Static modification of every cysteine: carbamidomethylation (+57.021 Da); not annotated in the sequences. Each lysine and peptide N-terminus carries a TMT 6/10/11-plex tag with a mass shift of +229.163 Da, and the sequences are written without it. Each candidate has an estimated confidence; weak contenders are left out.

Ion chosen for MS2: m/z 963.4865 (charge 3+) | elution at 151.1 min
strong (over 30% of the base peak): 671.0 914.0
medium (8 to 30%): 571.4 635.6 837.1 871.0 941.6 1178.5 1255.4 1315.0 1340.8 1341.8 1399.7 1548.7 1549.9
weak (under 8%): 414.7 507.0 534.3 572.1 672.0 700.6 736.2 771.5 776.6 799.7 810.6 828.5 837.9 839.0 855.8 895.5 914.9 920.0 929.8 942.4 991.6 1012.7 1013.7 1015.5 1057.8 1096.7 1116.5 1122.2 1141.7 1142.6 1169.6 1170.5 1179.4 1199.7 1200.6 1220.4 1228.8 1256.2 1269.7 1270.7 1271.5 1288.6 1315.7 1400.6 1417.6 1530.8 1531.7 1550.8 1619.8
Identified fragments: y5 534.3, y13 1548.7, y14 1619.8, b5 771.5, b6 828.5, b7 941.6, b8 1012.7, b9 1141.7, b9²⁺ 571.4, b10 1269.7, b10²⁺ 635.6, b11 1340.8, b11²⁺ 671.0, b20²⁺ 1228.8, b22²⁺ 1315.0, y13-H2O 1530.8, b21-H2O²⁺ 1255.4, y10 or b19²⁺ 1178.5, b7 isotope 942.4, b8 isotope 1013.7, b9 isotope 1142.6, b10 isotope 1270.7, b11 isotope 1341.8, y13-H2O isotope 1531.7, y13 isotope 1549.9
Putative peptide: ELADLGLAEQAPCICLEEITATEI
Confidence in the match: 0.90
Other contenders: none close
Error: -0.7 ppm | Explained intensity: 57% | Backbone bonds with an ion: 10 of 23 | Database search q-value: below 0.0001 | Source protein: Leucine zipper putative tumor suppressor 2 (LZTS2, Q9BRK4) | Location: 646-669 | Protein's organism: Homo sapiens | Residues whose order the peaks leave open: E1-L5, P12-I19, A21-T22, E23-I24

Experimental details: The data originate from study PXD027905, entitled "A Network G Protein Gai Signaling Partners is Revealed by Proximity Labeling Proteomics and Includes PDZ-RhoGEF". Derived from Homo sapiens. The protein sample was treated with trypsin for digestion. The instrument in this experiment was Orbitrap Fusion; ions were fragmented by CID. Expect fragment mass errors of up to 0.5 m/z.